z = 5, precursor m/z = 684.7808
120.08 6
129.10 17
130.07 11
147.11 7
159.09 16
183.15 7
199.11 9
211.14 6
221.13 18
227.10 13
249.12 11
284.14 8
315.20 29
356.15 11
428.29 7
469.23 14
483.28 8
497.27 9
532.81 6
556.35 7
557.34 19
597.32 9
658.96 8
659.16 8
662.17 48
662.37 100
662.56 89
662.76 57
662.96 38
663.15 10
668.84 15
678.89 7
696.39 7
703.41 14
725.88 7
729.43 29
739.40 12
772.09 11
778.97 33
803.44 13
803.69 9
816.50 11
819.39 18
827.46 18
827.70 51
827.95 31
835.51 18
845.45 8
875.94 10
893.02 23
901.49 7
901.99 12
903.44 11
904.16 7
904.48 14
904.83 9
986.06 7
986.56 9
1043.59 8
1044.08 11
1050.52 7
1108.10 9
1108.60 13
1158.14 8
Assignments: 147.11 y1 +K, 315.20 y3 +PA, 428.29 y4 +L, 556.35 y5 +Q, 703.41 y6 +F, 816.50 y7 +L, 729.43 y12++, 778.97 y13++ +V, 835.51 y14++ +L, 557.34 y14+++, 893.02 y15++ +D, 986.06 y16++ +W, 1108.10 y18++ +ED, 772.09 y19+++ +V, 904.16 y22+++ +PWL, 662.17 y27^5, 211.14 b2 +IP, 469.23 b4 +EE, 497.27 b8++, 875.94 b14++, 129.10 y1-H2O, 183.15 a2, 356.15 int. PEE, 597.32 int. PEELK, 120.08 imm(F), 159.09 imm(W), 662.37 y27^5 iso1, 662.56 y27^5 iso2, 662.76 y27^5 iso3, 986.56 y16++ iso1, 1108.60 y18++ iso1
First choice: IPEELKPWLVEDWDLVTRQKQLFQLPAK, probability 0.99
Mods: none
Monoisotopic mass: 3418.8653 Da
Share of listed intensity explained: 60%
Cleavages seen: 18 of 27
From protein: Mortality factor 4-like protein 2 (MORF4L2, Q15014)
Species: Homo sapiens
Measured neutral mass: 3418.868 Da
Residues the ladder does not order: L5-K6, P7-W8, E11-D12, T17-Q21, P26-A27

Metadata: This sample is of Homo sapiens origin. Enzymatic digestion was performed using trypsin. Dissociation method: HCD.